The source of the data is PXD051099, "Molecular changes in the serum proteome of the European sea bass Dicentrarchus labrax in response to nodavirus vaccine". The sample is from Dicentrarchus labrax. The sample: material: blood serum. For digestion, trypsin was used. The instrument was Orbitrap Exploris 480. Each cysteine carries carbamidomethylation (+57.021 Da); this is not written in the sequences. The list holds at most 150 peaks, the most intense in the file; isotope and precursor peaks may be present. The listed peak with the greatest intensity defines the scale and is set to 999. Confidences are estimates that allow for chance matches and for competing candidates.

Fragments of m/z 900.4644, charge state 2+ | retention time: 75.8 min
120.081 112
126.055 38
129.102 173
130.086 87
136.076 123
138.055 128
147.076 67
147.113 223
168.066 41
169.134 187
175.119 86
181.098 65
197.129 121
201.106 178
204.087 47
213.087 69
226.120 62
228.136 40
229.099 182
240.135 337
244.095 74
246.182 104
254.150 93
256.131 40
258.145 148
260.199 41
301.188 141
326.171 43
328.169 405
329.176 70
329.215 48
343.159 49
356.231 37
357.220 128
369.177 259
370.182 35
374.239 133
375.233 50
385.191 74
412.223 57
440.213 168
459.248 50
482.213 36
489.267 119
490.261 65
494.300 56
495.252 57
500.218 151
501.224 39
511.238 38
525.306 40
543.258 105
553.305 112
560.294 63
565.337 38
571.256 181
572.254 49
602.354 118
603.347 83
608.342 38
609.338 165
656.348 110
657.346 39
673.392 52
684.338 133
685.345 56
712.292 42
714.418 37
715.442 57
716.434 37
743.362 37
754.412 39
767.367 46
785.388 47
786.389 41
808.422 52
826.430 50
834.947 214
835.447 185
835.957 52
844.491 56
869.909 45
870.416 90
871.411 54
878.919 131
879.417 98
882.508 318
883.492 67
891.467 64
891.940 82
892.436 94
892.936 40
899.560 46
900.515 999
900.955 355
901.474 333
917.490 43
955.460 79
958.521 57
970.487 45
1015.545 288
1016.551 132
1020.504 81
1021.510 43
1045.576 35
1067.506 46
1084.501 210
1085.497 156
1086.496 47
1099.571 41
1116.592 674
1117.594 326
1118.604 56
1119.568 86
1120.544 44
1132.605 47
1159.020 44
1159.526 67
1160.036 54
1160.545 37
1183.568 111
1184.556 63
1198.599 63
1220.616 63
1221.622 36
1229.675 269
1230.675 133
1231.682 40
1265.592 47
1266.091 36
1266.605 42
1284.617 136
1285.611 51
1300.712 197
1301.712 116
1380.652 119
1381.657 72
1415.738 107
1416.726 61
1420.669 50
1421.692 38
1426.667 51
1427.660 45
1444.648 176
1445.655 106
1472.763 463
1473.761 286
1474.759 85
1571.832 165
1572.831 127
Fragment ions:
129.10,y1-H2O
130.09,y1-NH3
147.11,y1
169.13,int(PV-CO)
197.13,int(PV)
201.11,a2
228.14,int(QV)
229.10,b2
244.10,int(NQ[Deamidated])
246.18,y2
254.15,int(PVG)
328.17,b3
329.18,b3 13C
343.16,int(DQV)
356.23,y3-H2O
369.18,int(PVGD)
370.18,int(PVGD) 13C
374.24,y3
385.19,b4
440.21,int(PVGDA)
489.27,y4
500.22,b5
501.22,b5 13C
543.26,a6
571.26,b6
572.25,b6 13C
602.35,y5
656.35,a7
657.35,a7 13C
684.34,b7
685.35,b7 13C
715.44,y6
785.39,b8
786.39,b8 13C
826.43,y16-NH3^2
834.95,y16^2
835.45,y16^2 13C
891.47,parent-H2O^2
958.52,y8
1015.55,y9
1016.55,y9 13C
1099.57,y10-NH3
1116.59,y10
1117.59,y10 13C
1118.60,y10 13C2
1229.68,y11
1230.68,y11 13C
1231.68,y11 13C2
1300.71,y12
1301.71,y12 13C
1415.74,y13
1472.76,y14
1473.76,y14 13C
1474.76,y14 13C2
1571.83,y15
1572.83,y15 13C
Candidate sequences:
1) MPVGDAITGNQ[Deamidated]ILDQVK: leaning, 70%
2) MPVGDAITGN[Deamidated]QILDQVK: doubtful, 25%
Source protein: Vitellogenin domain-containing protein (apobb.1, A0A8C4GX89)
Organism: Dicentrarchus labrax